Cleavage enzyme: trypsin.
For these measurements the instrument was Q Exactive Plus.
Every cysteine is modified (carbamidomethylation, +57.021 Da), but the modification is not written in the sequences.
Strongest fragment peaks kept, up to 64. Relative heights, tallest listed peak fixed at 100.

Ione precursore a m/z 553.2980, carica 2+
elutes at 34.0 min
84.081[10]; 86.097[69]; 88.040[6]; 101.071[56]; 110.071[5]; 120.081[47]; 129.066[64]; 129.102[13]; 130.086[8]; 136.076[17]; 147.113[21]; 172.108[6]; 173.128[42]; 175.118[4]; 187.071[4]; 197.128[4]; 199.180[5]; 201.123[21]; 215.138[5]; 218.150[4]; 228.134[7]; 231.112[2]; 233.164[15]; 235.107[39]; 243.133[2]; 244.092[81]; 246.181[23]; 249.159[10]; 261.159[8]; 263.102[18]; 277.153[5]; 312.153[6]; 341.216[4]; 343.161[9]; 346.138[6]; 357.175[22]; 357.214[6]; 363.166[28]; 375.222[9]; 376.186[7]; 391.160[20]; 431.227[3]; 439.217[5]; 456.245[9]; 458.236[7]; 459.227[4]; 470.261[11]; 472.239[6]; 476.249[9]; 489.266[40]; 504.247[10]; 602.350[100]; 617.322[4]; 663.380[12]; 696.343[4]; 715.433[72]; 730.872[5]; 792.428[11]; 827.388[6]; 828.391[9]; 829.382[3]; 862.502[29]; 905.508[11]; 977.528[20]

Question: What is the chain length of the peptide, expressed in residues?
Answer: 10 residues.

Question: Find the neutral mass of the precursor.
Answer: 1104.581 Da; that is (m/z − 1.00728) times 2.

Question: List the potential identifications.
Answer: GADFIINEVK (confidence 99%)

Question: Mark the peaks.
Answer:
* 602.350 = y5
* 244.092 = b3
* 715.433 = y6
* 86.097 = L/I immonium
* 129.066 = b2
* 101.071 = a2
* 120.081 = F immonium
* 489.266 = y4
* 235.107 = DF-CO internal
* 862.502 = y7
* 363.166 = a4
* 246.181 = y2
* 357.175 = INE internal
* 147.113 = y1
* 977.528 = y8
* 391.160 = b4
* 263.102 = DF internal
* 233.164 = FI-CO internal
* 129.102 = y1-H2O
* 470.261 = IINE internal
* 504.247 = b5
* 84.081 = K-NH3 immonium
* 476.249 = a5
* 343.161 = NEV internal
* 456.245 = INEV internal
* 375.222 = y3
* 261.159 = FI internal
* 130.086 = y1-NH3
* 376.186 = DFI internal
* 228.134 = IN internal
* 472.239 = y4-NH3
* 357.214 = y3-H2O
* 88.040 = D immonium
* 617.322 = b6
* 187.071 = AD internal
* 341.216 = IIN internal

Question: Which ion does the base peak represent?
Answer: Peak m/z 602.350 -> y5: the last 5 residues (INEVK), charge 1+.

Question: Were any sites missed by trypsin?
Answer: No.

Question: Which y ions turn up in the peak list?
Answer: y1, y2, y3, y4, y5, y6, y7 and y8.